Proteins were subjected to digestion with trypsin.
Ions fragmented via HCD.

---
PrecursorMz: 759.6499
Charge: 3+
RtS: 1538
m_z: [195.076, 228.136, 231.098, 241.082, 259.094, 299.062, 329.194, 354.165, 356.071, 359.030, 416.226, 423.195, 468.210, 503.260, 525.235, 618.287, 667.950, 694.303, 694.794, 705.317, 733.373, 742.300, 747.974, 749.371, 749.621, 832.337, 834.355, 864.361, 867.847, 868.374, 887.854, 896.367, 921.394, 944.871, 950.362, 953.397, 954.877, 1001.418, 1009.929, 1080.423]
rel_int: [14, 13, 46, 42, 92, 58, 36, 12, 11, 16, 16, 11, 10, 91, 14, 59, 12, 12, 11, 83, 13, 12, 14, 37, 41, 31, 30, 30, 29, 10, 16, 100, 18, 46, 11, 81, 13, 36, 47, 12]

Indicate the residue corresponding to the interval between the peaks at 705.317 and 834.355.
A difference of 129.038 is observed; it matches glutamate (E), residue mass 129.043.

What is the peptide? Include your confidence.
{"EELNGAM[Oxidation]EHTNSNESDSSPGR": 0.98}

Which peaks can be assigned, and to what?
{"228.136": "internal LN", "231.098": "a2", "241.082": "b2-H2O", "259.094": "b2", "329.194": "y3", "354.165": "b3-H2O", "416.226": "y4", "468.210": "b4-H2O", "503.260": "y5", "525.235": "b5-H2O", "618.287": "y6", "694.303": "y13 2+", "705.317": "y7", "832.337": "y15 2+", "834.355": "y8", "867.847": "y16 2+", "887.854": "b16 2+", "896.367": "y17 2+", "921.394": "y18-CH4SO 2+", "944.871": "y18-NH3 2+", "953.397": "y18 2+", "1001.418": "y19-NH3 2+", "1009.929": "y19 2+"}

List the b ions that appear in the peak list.
b2 and b16.

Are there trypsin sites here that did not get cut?
No missed cleavages.